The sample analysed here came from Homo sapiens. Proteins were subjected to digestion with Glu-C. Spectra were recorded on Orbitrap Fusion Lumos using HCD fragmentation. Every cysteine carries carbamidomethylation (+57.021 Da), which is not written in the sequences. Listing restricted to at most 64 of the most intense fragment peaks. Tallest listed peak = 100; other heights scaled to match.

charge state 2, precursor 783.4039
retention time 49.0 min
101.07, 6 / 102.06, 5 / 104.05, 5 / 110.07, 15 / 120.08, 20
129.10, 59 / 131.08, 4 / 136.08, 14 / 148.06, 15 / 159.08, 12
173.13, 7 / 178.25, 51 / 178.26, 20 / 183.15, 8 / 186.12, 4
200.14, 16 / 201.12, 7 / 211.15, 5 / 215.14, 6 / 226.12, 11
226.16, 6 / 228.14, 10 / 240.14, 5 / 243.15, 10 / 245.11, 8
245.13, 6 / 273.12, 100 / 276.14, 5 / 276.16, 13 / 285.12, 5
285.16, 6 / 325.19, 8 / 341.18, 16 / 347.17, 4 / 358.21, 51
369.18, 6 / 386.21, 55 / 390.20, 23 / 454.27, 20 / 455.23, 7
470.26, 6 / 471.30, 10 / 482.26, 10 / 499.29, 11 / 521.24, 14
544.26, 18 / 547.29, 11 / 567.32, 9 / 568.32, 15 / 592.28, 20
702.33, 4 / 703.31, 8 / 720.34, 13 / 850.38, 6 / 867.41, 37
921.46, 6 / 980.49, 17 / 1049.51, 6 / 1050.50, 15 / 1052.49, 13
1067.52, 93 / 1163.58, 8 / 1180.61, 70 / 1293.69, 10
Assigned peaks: 148.06 -> y1 +E, 276.16 -> y2 +K, 390.20 -> y3 +N, 521.24 -> y4 +M, 592.28 -> y5 +A, 720.34 -> y6 +Q, 867.41 -> y7 +F, 980.49 -> y8 +L, 1067.52 -> y9 +S, 1180.61 -> y10 +I, 1293.69 -> y11 +I, 159.08 -> b2 +TG, 273.12 -> b3 +N, 386.21 -> b4 +I, 499.29 -> b5 +I, 702.33 -> y6-H2O, 703.31 -> y6-NH3, 850.38 -> y7-NH3, 1049.51 -> y9-H2O, 1050.50 -> y9-NH3, 1163.58 -> y10-NH3, 369.18 -> b4-NH3, 482.26 -> b5-NH3, 568.32 -> b6-H2O, 131.08 -> a2, 245.13 -> a3, 358.21 -> a4, 471.30 -> a5, 173.13 -> int. IS-CO, 200.14 -> int. NI-CO, 201.12 -> int. IS, 228.14 -> int. NI, 243.15 -> int. NK, 276.14 -> int. FQ, 285.16 -> int. GNI, 347.17 -> int. FQA, 101.07 -> imm(Q), 102.06 -> imm(E), 104.05 -> imm(M), 120.08 -> imm(F)
Best match: TGNIISLFQAMNKE
Estimated confidence: confident
Not ruled out: -
Modified residues: none
Chemical formula: C68H112N18O22S
Cleavages seen: 12 of 13
Source protein: Desmoplakin (DSP, P15924)
Protein positions: 2344-2357
Taxon: Homo sapiens
Precursor neutral mass: 1564.793 Da